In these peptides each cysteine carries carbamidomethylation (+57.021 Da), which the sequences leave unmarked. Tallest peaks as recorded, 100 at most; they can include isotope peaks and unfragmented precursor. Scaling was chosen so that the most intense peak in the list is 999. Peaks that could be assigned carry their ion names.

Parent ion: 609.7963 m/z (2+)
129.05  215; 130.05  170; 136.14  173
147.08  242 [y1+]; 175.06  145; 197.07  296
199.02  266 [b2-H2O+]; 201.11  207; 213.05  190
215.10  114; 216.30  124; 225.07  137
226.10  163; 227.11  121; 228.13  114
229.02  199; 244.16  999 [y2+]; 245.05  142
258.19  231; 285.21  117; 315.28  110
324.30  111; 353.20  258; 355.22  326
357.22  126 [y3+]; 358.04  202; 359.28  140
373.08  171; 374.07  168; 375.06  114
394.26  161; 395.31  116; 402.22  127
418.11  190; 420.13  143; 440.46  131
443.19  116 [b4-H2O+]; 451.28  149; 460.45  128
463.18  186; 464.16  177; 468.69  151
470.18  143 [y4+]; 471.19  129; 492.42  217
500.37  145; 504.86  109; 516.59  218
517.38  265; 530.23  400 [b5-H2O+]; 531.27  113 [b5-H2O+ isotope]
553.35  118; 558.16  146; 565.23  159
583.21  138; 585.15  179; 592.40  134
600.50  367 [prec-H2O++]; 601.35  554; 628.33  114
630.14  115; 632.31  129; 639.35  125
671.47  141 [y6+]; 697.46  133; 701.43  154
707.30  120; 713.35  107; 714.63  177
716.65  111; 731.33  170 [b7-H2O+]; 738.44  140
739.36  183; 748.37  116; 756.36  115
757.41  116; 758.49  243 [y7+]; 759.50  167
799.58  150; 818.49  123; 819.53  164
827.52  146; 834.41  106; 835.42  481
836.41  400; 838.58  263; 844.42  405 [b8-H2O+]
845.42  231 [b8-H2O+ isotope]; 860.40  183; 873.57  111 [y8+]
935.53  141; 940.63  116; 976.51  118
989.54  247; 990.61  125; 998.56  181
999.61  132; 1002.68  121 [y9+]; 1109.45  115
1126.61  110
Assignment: ESEDSSNLIPK
Probability: 99%
Other contenders: none
Molecular formula: C50H83N13O22
Intensity explained: 23%
Order taken from the database: E1-S2, S6-N7

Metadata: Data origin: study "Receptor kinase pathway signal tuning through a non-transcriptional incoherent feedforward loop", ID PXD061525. The sample is from Arabidopsis thaliana. Experimental condition: treatment: CLE45 peptide; material: roots; dose: 20 nM; time: 3 h treatment; extract: anti-GFP immunoprecipitate, gel lane 15-250 kDa. The proteins were cleaved with trypsin. The data come from Orbitrap Fusion. Expect fragment mass errors of up to 0.5 m/z.